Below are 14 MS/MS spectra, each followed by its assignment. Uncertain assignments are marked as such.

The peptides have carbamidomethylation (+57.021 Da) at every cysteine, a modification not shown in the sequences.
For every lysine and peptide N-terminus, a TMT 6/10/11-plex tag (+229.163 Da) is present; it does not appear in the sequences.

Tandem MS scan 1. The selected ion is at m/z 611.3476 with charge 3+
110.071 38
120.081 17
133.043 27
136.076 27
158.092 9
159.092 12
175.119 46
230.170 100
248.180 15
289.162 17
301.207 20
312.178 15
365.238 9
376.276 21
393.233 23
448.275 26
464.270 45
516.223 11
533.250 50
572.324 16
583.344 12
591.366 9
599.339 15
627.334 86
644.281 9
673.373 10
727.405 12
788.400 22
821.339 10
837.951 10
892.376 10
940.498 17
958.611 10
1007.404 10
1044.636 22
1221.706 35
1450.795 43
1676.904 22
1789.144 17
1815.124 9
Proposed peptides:
  TNLDDLVKGENR, probability 90%
Share of listed intensity explained: 24%
Bond coverage: 4 of 11
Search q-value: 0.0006
Order taken from the database: T1-D4, L6-E10
Annotated peaks:
110.071 38 unassigned
120.081 17 unassigned
133.043 27 unassigned
136.076 27 unassigned
158.092 9 y1-NH3
159.092 12 unassigned
175.119 46 y1
230.170 100 whole tag
248.180 15 unassigned
289.162 17 y2
301.207 20 unassigned
312.178 15 unassigned
365.238 9 unassigned
376.276 21 unassigned
393.233 23 unassigned
448.275 26 unassigned
464.270 45 unassigned
516.223 11 unassigned
533.250 50 unassigned
572.324 16 unassigned
583.344 12 unassigned
591.366 9 unassigned
599.339 15 unassigned
627.334 86 unassigned
644.281 9 unassigned
673.373 10 b4
727.405 12 unassigned
788.400 22 b5
821.339 10 unassigned
837.951 10 unassigned
892.376 10 unassigned
940.498 17 unassigned
958.611 10 unassigned
1007.404 10 unassigned
1044.636 22 y7
1221.706 35 unassigned
1450.795 43 unassigned
1676.904 22 unassigned
1789.144 17 unassigned
1815.124 9 unassigned

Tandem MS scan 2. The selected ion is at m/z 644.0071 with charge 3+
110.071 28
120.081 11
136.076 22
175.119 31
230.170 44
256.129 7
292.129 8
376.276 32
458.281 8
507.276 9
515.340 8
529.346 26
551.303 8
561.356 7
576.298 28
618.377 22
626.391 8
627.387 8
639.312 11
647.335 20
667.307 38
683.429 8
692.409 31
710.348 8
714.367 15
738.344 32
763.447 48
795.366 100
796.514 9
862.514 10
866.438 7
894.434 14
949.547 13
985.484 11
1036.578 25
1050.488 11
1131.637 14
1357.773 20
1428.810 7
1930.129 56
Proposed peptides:
  GYGCAGVSSVAYGLLAR, probability 99%
Share of listed intensity explained: 59%
Bond coverage: 11 of 16
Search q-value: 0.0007
Order taken from the database: G1-G3, G13-A16
Annotated peaks:
110.071 28 unassigned
120.081 11 unassigned
136.076 22 imm(Y)
175.119 31 y1
230.170 44 whole tag
256.129 7 unassigned
292.129 8 int(AYG)
376.276 32 unassigned
458.281 8 unassigned
507.276 9 b3
515.340 8 unassigned
529.346 26 y5
551.303 8 unassigned
561.356 7 unassigned
576.298 28 unassigned
618.377 22 unassigned
626.391 8 unassigned
627.387 8 unassigned
639.312 11 a4
647.335 20 unassigned
667.307 38 b4
683.429 8 unassigned
692.409 31 y6
710.348 8 a5
714.367 15 unassigned
738.344 32 b5
763.447 48 y7
795.366 100 b6
796.514 9 unassigned
862.514 10 y8
866.438 7 a7
894.434 14 b7
949.547 13 y9
985.484 11 unassigned
1036.578 25 y10
1050.488 11 b9-H2O
1131.637 14 unassigned
1357.773 20 unassigned
1428.810 7 unassigned
1930.129 56 unassigned

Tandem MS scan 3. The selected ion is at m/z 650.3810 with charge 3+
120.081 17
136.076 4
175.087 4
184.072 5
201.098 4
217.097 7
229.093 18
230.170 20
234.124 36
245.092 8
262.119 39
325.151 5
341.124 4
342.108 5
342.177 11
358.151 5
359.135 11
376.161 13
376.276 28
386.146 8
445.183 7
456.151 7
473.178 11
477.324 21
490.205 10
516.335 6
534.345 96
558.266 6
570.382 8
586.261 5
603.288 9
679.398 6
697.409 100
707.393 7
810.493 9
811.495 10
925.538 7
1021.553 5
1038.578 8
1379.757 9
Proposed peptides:
  EKYGINTDPPK, probability 60%
Annotated peaks:
120.081 17 unassigned
136.076 4 imm(Y)
175.087 4 unassigned
184.072 5 unassigned
201.098 4 unassigned
217.097 7 unassigned
229.093 18 unassigned
230.170 20 whole tag
234.124 36 unassigned
245.092 8 unassigned
262.119 39 unassigned
325.151 5 unassigned
341.124 4 unassigned
342.108 5 unassigned
342.177 11 unassigned
358.151 5 unassigned
359.135 11 unassigned
376.161 13 unassigned
376.276 28 y1
386.146 8 unassigned
445.183 7 unassigned
456.151 7 unassigned
473.178 11 unassigned
477.324 21 unassigned
490.205 10 unassigned
516.335 6 unassigned
534.345 96 unassigned
558.266 6 unassigned
570.382 8 y3
586.261 5 unassigned
603.288 9 unassigned
679.398 6 unassigned
697.409 100 unassigned
707.393 7 unassigned
810.493 9 unassigned
811.495 10 unassigned
925.538 7 unassigned
1021.553 5 unassigned
1038.578 8 unassigned
1379.757 9 b8

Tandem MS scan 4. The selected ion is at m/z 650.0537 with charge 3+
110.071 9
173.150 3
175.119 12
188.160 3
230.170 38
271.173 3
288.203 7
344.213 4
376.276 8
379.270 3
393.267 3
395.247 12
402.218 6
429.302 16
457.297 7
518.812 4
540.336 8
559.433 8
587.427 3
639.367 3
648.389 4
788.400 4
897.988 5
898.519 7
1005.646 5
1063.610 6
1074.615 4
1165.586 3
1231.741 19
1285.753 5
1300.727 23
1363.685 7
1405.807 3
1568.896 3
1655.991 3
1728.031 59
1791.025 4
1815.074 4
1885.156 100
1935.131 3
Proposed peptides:
  GGIM(ox)LPEKSQGK, probability 90%
Share of listed intensity explained: 25%
Bond coverage: 6 of 11
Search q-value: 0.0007
Order taken from the database: G1-G2, M4-L5, P6-E7, S9-G11
Annotated peaks:
110.071 9 unassigned
173.150 3 unassigned
175.119 12 unassigned
188.160 3 unassigned
230.170 38 whole tag
271.173 3 unassigned
288.203 7 unassigned
344.213 4 b2
376.276 8 y1
379.270 3 unassigned
393.267 3 unassigned
395.247 12 unassigned
402.218 6 unassigned
429.302 16 a3
457.297 7 b3
518.812 4 unassigned
540.336 8 b4-CH4SO
559.433 8 unassigned
587.427 3 unassigned
639.367 3 unassigned
648.389 4 y4
788.400 4 unassigned
897.988 5 unassigned
898.519 7 unassigned
1005.646 5 y5
1063.610 6 unassigned
1074.615 4 unassigned
1165.586 3 unassigned
1231.741 19 y7
1285.753 5 unassigned
1300.727 23 unassigned
1363.685 7 unassigned
1405.807 3 unassigned
1568.896 3 unassigned
1655.991 3 unassigned
1728.031 59 unassigned
1791.025 4 unassigned
1815.074 4 unassigned
1885.156 100 unassigned
1935.131 3 unassigned

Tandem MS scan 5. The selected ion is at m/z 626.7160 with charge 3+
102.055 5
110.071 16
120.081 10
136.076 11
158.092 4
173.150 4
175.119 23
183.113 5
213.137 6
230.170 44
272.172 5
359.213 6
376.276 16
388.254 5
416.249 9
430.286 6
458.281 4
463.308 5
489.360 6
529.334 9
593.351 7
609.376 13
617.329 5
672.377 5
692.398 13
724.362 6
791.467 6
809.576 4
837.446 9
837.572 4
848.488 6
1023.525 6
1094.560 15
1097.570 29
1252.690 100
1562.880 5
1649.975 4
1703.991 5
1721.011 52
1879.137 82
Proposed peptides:
  EVLNMLKESK, probability 90%
Share of listed intensity explained: 15%
Bond coverage: 4 of 9
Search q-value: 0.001
Order taken from the database: L3-E8
Annotated peaks:
102.055 5 imm(E)
110.071 16 unassigned
120.081 10 unassigned
136.076 11 unassigned
158.092 4 unassigned
173.150 4 unassigned
175.119 23 unassigned
183.113 5 unassigned
213.137 6 unassigned
230.170 44 whole tag
272.172 5 unassigned
359.213 6 b1
376.276 16 y1
388.254 5 unassigned
416.249 9 unassigned
430.286 6 a2
458.281 4 b2
463.308 5 y2
489.360 6 unassigned
529.334 9 unassigned
593.351 7 unassigned
609.376 13 unassigned
617.329 5 unassigned
672.377 5 unassigned
692.398 13 unassigned
724.362 6 unassigned
791.467 6 unassigned
809.576 4 unassigned
837.446 9 unassigned
837.572 4 unassigned
848.488 6 unassigned
1023.525 6 unassigned
1094.560 15 unassigned
1097.570 29 unassigned
1252.690 100 unassigned
1562.880 5 unassigned
1649.975 4 unassigned
1703.991 5 unassigned
1721.011 52 unassigned
1879.137 82 unassigned

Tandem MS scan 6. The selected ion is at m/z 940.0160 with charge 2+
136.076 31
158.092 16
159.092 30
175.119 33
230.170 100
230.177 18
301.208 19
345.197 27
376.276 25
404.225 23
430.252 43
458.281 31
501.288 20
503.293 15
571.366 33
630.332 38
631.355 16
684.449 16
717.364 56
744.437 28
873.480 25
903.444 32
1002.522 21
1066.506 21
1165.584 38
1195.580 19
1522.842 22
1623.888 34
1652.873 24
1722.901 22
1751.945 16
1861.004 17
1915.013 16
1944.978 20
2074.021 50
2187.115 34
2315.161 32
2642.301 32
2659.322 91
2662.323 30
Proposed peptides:
  DLLLNTMSQEEK, probability 90%
Share of listed intensity explained: 21%
Bond coverage: 5 of 11
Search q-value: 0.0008
Order taken from the database: N5-E11
Annotated peaks:
136.076 31 unassigned
158.092 16 unassigned
159.092 30 unassigned
175.119 33 unassigned
230.170 100 whole tag
230.177 18 unassigned
301.208 19 unassigned
345.197 27 b1
376.276 25 y1
404.225 23 unassigned
430.252 43 unassigned
458.281 31 b2
501.288 20 unassigned
503.293 15 unassigned
571.366 33 b3
630.332 38 unassigned
631.355 16 unassigned
684.449 16 b4
717.364 56 unassigned
744.437 28 unassigned
873.480 25 unassigned
903.444 32 unassigned
1002.522 21 unassigned
1066.506 21 unassigned
1165.584 38 unassigned
1195.580 19 y8
1522.842 22 unassigned
1623.888 34 unassigned
1652.873 24 unassigned
1722.901 22 unassigned
1751.945 16 unassigned
1861.004 17 unassigned
1915.013 16 unassigned
1944.978 20 unassigned
2074.021 50 unassigned
2187.115 34 unassigned
2315.161 32 unassigned
2642.301 32 unassigned
2659.322 91 unassigned
2662.323 30 unassigned

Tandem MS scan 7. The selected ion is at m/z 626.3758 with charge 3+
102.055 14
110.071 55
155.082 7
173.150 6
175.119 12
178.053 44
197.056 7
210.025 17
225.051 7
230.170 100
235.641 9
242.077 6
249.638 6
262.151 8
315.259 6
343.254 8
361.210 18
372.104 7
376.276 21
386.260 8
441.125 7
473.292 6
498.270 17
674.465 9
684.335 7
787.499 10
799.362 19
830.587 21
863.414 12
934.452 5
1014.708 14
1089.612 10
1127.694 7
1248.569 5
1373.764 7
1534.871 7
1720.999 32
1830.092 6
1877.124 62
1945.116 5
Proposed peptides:
  ITCSGDALPKK, probability 90%
Share of listed intensity explained: 41%
Bond coverage: 5 of 10
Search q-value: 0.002
Order taken from the database: T2-D6, P9-K10
Annotated peaks:
102.055 14 unassigned
110.071 55 unassigned
155.082 7 unassigned
173.150 6 unassigned
175.119 12 unassigned
178.053 44 unassigned
197.056 7 unassigned
210.025 17 unassigned
225.051 7 unassigned
230.170 100 whole tag
235.641 9 unassigned
242.077 6 unassigned
249.638 6 unassigned
262.151 8 unassigned
315.259 6 a1
343.254 8 b1
361.210 18 unassigned
372.104 7 unassigned
376.276 21 y1
386.260 8 unassigned
441.125 7 unassigned
473.292 6 unassigned
498.270 17 unassigned
674.465 9 unassigned
684.335 7 unassigned
787.499 10 unassigned
799.362 19 unassigned
830.587 21 y3
863.414 12 b6
934.452 5 b7
1014.708 14 y5
1089.612 10 unassigned
1127.694 7 unassigned
1248.569 5 unassigned
1373.764 7 unassigned
1534.871 7 y10
1720.999 32 unassigned
1830.092 6 unassigned
1877.124 62 p
1945.116 5 unassigned

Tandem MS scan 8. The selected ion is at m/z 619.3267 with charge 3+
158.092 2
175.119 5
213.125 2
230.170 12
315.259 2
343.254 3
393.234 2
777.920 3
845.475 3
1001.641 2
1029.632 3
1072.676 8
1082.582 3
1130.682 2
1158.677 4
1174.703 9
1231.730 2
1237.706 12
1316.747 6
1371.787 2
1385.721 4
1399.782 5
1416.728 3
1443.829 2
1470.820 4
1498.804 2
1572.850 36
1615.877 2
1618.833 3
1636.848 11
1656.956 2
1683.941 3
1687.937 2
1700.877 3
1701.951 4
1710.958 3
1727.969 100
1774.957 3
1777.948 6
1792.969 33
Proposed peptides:
  LAEKEETGM(ox)AM(ox)R, probability 90%
Share of listed intensity explained: 16%
Bond coverage: 5 of 11
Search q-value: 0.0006
Order taken from the database: A2-E5, T7-G8, M9-M11
Annotated peaks:
158.092 2 y1-NH3
175.119 5 y1
213.125 2 unassigned
230.170 12 whole tag
315.259 2 a1
343.254 3 b1
393.234 2 unassigned
777.920 3 unassigned
845.475 3 unassigned
1001.641 2 a5
1029.632 3 b5
1072.676 8 unassigned
1082.582 3 unassigned
1130.682 2 a6
1158.677 4 b6
1174.703 9 unassigned
1231.730 2 unassigned
1237.706 12 unassigned
1316.747 6 b8
1371.787 2 unassigned
1385.721 4 unassigned
1399.782 5 b9-CH4SO
1416.728 3 unassigned
1443.829 2 unassigned
1470.820 4 b10-CH4SO
1498.804 2 unassigned
1572.850 36 unassigned
1615.877 2 unassigned
1618.833 3 unassigned
1636.848 11 unassigned
1656.956 2 unassigned
1683.941 3 unassigned
1687.937 2 unassigned
1700.877 3 unassigned
1701.951 4 unassigned
1710.958 3 unassigned
1727.969 100 unassigned
1774.957 3 unassigned
1777.948 6 unassigned
1792.969 33 unassigned

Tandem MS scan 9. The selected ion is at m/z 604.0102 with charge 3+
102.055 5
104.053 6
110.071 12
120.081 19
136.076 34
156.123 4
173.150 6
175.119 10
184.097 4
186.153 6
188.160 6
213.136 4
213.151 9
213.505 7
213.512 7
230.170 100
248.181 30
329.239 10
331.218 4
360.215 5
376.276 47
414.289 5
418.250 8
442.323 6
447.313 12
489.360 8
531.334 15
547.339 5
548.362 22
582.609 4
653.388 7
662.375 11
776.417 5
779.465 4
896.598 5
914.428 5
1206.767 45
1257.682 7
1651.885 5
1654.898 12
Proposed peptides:
  YCFVDKYK, probability 85%
Share of listed intensity explained: 41%
Bond coverage: 2 of 7
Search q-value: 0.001
Order taken from the database: Y1-D5, K6-Y7
Annotated peaks:
102.055 5 unassigned
104.053 6 unassigned
110.071 12 unassigned
120.081 19 imm(F)
136.076 34 imm(Y)
156.123 4 unassigned
173.150 6 unassigned
175.119 10 unassigned
184.097 4 unassigned
186.153 6 unassigned
188.160 6 unassigned
213.136 4 unassigned
213.151 9 unassigned
213.505 7 unassigned
213.512 7 unassigned
230.170 100 whole tag
248.181 30 unassigned
329.239 10 unassigned
331.218 4 unassigned
360.215 5 unassigned
376.276 47 y1
414.289 5 unassigned
418.250 8 unassigned
442.323 6 unassigned
447.313 12 unassigned
489.360 8 unassigned
531.334 15 unassigned
547.339 5 y5-NH3^2+
548.362 22 unassigned
582.609 4 unassigned
653.388 7 unassigned
662.375 11 unassigned
776.417 5 unassigned
779.465 4 unassigned
896.598 5 y3
914.428 5 b5
1206.767 45 unassigned
1257.682 7 unassigned
1651.885 5 unassigned
1654.898 12 unassigned

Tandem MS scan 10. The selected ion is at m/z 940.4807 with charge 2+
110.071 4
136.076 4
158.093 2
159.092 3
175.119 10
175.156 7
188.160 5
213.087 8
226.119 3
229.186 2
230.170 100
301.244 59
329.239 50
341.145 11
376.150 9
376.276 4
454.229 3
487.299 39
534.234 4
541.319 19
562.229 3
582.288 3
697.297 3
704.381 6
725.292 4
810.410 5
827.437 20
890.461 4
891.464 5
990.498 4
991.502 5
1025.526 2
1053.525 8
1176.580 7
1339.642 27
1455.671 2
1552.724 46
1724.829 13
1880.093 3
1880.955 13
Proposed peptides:
  VPDYWYPQDLQAR, probability 99%
Share of listed intensity explained: 78%
Bond coverage: 7 of 12
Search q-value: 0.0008
Order taken from the database: P2-D3, P7-D9, L10-A12
Annotated peaks:
110.071 4 unassigned
136.076 4 imm(Y)
158.093 2 y1-NH3
159.092 3 imm(W)
175.119 10 y1
175.156 7 unassigned
188.160 5 unassigned
213.087 8 int(PD)
226.119 3 int(PQ)
229.186 2 unassigned
230.170 100 whole tag
301.244 59 a1
329.239 50 b1
341.145 11 int(PQD)
376.150 9 int(PDY)
376.276 4 unassigned
454.229 3 int(PQDL)
487.299 39 y4
534.234 4 unassigned
541.319 19 b3
562.229 3 int(PDYW)
582.288 3 int(PQDLQ)
697.297 3 unassigned
704.381 6 b4
725.292 4 int(PDYWY)
810.410 5 y7-NH3
827.437 20 y7
890.461 4 b5
891.464 5 unassigned
990.498 4 y8
991.502 5 unassigned
1025.526 2 a6
1053.525 8 b6
1176.580 7 y9
1339.642 27 y10
1455.671 2 unassigned
1552.724 46 unassigned
1724.829 13 unassigned
1880.093 3 unassigned
1880.955 13 unassigned

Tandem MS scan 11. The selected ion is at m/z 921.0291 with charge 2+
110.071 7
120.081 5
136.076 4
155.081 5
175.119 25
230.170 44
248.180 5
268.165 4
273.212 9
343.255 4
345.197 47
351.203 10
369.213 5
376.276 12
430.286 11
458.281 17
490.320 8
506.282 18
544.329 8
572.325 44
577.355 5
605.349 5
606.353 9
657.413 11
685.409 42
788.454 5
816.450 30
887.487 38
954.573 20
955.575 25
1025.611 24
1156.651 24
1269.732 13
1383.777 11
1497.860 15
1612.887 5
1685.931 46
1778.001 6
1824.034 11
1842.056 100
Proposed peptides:
  DLNLMAPGLTIQAVR, probability 99%
Share of listed intensity explained: 58%
Bond coverage: 7 of 14
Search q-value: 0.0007
Order taken from the database: P7-V14
Annotated peaks:
110.071 7 unassigned
120.081 5 unassigned
136.076 4 unassigned
155.081 5 int(PG)
175.119 25 y1
230.170 44 whole tag
248.180 5 unassigned
268.165 4 int(PGL)
273.212 9 unassigned
343.255 4 unassigned
345.197 47 b1
351.203 10 unassigned
369.213 5 int(PGLT)
376.276 12 unassigned
430.286 11 a2
458.281 17 b2
490.320 8 unassigned
506.282 18 unassigned
544.329 8 a3
572.325 44 b3
577.355 5 unassigned
605.349 5 unassigned
606.353 9 unassigned
657.413 11 a4
685.409 42 b4
788.454 5 a5
816.450 30 b5
887.487 38 b6
954.573 20 y9
955.575 25 unassigned
1025.611 24 y10
1156.651 24 y11
1269.732 13 y12
1383.777 11 y13
1497.860 15 unassigned
1612.887 5 unassigned
1685.931 46 unassigned
1778.001 6 unassigned
1824.034 11 unassigned
1842.056 100 unassigned

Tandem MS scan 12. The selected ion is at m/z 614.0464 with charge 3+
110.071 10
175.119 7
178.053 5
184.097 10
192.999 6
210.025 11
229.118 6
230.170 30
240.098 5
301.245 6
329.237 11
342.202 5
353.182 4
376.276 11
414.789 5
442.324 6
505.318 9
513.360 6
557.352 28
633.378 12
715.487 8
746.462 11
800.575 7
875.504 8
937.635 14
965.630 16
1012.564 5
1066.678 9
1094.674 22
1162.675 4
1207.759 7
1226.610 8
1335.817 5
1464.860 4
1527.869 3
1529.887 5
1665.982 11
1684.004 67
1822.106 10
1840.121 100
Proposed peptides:
  QKLHELQEK, probability 99%
Share of listed intensity explained: 57%
Bond coverage: 7 of 8
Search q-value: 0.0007
Order taken from the database: Q1-K2
Annotated peaks:
110.071 10 imm(H)
175.119 7 unassigned
178.053 5 unassigned
184.097 10 unassigned
192.999 6 unassigned
210.025 11 unassigned
229.118 6 unassigned
230.170 30 whole tag
240.098 5 unassigned
301.245 6 unassigned
329.237 11 unassigned
342.202 5 unassigned
353.182 4 unassigned
376.276 11 y1
414.789 5 b3^2+
442.324 6 unassigned
505.318 9 y2
513.360 6 unassigned
557.352 28 unassigned
633.378 12 y3
715.487 8 b2
746.462 11 y4
800.575 7 a3
875.504 8 y5
937.635 14 a4
965.630 16 b4
1012.564 5 y6
1066.678 9 a5
1094.674 22 b5
1162.675 4 unassigned
1207.759 7 b6
1226.610 8 unassigned
1335.817 5 b7
1464.860 4 b8
1527.869 3 unassigned
1529.887 5 unassigned
1665.982 11 unassigned
1684.004 67 unassigned
1822.106 10 unassigned
1840.121 100 p

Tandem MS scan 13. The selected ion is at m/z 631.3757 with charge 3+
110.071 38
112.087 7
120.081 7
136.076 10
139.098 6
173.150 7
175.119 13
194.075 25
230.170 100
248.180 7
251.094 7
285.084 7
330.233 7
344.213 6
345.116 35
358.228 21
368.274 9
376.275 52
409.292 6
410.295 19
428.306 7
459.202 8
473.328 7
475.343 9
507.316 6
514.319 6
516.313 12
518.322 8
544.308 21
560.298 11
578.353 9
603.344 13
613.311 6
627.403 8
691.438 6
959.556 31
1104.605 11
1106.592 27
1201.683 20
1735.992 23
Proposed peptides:
  QKEDLELAMK, probability 99%
Share of listed intensity explained: 39%
Bond coverage: 6 of 9
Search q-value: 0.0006
Order taken from the database: K2-D4, L5-E6
Annotated peaks:
110.071 38 unassigned
112.087 7 unassigned
120.081 7 unassigned
136.076 10 unassigned
139.098 6 unassigned
173.150 7 unassigned
175.119 13 unassigned
194.075 25 unassigned
230.170 100 whole tag
248.180 7 unassigned
251.094 7 unassigned
285.084 7 unassigned
330.233 7 a1
344.213 6 unassigned
345.116 35 unassigned
358.228 21 b1
368.274 9 unassigned
376.275 52 y1
409.292 6 unassigned
410.295 19 unassigned
428.306 7 unassigned
459.202 8 unassigned
473.328 7 unassigned
475.343 9 unassigned
507.316 6 y2
514.319 6 unassigned
516.313 12 unassigned
518.322 8 unassigned
544.308 21 unassigned
560.298 11 unassigned
578.353 9 y3
603.344 13 unassigned
613.311 6 unassigned
627.403 8 unassigned
691.438 6 y4
959.556 31 b4
1104.605 11 unassigned
1106.592 27 unassigned
1201.683 20 b6
1735.992 23 unassigned

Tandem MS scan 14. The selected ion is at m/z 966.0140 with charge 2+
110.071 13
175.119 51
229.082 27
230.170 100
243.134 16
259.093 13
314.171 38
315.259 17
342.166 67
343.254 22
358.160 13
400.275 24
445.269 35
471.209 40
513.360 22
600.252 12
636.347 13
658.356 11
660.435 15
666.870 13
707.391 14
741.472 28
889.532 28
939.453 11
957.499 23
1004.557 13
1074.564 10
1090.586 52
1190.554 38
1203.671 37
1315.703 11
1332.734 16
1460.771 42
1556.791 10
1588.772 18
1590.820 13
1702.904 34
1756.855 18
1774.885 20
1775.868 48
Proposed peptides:
  LGLLDNHSSEFNVTR, probability 99%
Share of listed intensity explained: 37%
Bond coverage: 8 of 14
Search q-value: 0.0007
Order taken from the database: L4-D5, N6-H7, S8-E10, F11-N12, V13-T14
Annotated peaks:
110.071 13 imm(H)
175.119 51 y1
229.082 27 unassigned
230.170 100 whole tag
243.134 16 unassigned
259.093 13 unassigned
314.171 38 unassigned
315.259 17 a1
342.166 67 unassigned
343.254 22 b1
358.160 13 unassigned
400.275 24 b2
445.269 35 unassigned
471.209 40 unassigned
513.360 22 b3
600.252 12 unassigned
636.347 13 y5
658.356 11 unassigned
660.435 15 unassigned
666.870 13 unassigned
707.391 14 unassigned
741.472 28 b5
889.532 28 unassigned
939.453 11 y8
957.499 23 p-NH3^2+
1004.557 13 unassigned
1074.564 10 unassigned
1090.586 52 unassigned
1190.554 38 y10
1203.671 37 unassigned
1315.703 11 unassigned
1332.734 16 unassigned
1460.771 42 unassigned
1556.791 10 b12
1588.772 18 y14
1590.820 13 unassigned
1702.904 34 unassigned
1756.855 18 unassigned
1774.885 20 unassigned
1775.868 48 unassigned

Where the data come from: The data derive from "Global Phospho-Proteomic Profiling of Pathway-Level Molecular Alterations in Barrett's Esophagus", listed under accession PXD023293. Derived from Homo sapiens. Protease for the digest: trypsin. The instrument in this experiment was Q Exactive HF-X. Fragments with a clear isotope pattern were recalculated as singly charged ions.